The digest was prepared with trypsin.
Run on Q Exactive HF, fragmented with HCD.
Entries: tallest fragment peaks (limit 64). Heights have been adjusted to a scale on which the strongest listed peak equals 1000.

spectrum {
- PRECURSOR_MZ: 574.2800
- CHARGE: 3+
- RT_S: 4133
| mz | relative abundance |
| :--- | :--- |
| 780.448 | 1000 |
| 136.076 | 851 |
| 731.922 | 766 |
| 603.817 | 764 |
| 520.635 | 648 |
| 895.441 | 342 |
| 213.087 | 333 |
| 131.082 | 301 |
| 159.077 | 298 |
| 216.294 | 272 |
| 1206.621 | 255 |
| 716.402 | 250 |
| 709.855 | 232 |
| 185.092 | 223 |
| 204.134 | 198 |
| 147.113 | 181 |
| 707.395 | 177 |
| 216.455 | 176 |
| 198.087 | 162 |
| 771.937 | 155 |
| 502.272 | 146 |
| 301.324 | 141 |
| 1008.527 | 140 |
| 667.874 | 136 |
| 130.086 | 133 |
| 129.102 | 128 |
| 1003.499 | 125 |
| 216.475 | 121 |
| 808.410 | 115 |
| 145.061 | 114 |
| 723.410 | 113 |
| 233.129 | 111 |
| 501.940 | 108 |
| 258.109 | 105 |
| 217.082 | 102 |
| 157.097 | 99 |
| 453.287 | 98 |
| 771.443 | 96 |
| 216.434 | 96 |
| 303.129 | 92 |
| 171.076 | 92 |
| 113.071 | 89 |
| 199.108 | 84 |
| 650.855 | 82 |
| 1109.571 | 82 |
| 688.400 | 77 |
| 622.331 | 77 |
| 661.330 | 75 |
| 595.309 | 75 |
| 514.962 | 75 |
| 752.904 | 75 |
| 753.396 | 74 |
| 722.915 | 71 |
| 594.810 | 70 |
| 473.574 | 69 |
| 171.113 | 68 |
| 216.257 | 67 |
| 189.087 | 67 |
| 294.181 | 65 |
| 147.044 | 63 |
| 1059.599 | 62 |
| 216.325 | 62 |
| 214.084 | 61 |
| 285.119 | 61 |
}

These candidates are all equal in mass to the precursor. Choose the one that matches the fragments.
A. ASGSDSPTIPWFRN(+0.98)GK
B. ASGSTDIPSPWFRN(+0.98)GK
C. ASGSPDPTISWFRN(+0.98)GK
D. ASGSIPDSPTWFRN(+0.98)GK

Answer: C
Matched ions (b and y): 7 for A, 7 for B, 13 for C and 7 for D.

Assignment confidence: almost certain
Ion assignments: 147.113 y1, 204.134 y2, 622.331 y5, 808.410 y6, 895.441 y7, 1008.527 y8, 1109.571 y9, 1206.621 y10, 603.817 y10^2+, 661.330 y11^2+, 709.855 y12^2+, 159.077 b2, 303.129 b4, 129.102 y1-H2O, 130.086 y1-NH3, 594.810 y10-H2O^2+, 595.309 y10-NH3^2+, 198.087 b3-H2O, 285.119 b4-H2O, 131.082 a2